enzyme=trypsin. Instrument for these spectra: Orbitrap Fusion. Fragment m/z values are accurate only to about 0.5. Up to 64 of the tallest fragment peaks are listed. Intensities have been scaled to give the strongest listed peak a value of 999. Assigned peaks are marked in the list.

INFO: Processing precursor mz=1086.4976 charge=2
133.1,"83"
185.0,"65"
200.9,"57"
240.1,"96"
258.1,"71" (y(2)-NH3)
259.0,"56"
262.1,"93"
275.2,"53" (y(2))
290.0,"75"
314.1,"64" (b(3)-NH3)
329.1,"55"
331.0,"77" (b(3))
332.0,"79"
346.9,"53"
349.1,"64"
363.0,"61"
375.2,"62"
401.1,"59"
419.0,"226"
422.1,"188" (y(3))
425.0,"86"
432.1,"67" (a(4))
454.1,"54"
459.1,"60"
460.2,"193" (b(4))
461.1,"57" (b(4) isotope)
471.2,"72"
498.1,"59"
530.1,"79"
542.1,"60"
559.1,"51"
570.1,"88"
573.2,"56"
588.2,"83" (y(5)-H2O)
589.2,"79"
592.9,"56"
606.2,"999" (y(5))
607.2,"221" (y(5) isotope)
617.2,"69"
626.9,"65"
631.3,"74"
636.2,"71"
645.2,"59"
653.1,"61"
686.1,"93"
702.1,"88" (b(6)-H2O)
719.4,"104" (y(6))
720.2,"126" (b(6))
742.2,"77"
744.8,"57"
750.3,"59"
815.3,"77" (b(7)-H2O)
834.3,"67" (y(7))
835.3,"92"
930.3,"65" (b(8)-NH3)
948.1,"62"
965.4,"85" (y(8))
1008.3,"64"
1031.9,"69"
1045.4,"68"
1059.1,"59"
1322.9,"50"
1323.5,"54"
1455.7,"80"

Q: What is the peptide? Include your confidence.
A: GLC(cam)EEMLNM(ox)LMDIPSFQK [fairly confident]; or GLC(cam)EEMLNMLM(ox)DIPSFQK [doubtful]
The doubt is over which residue is modified.

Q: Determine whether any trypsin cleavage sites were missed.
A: Missed cleavages: none.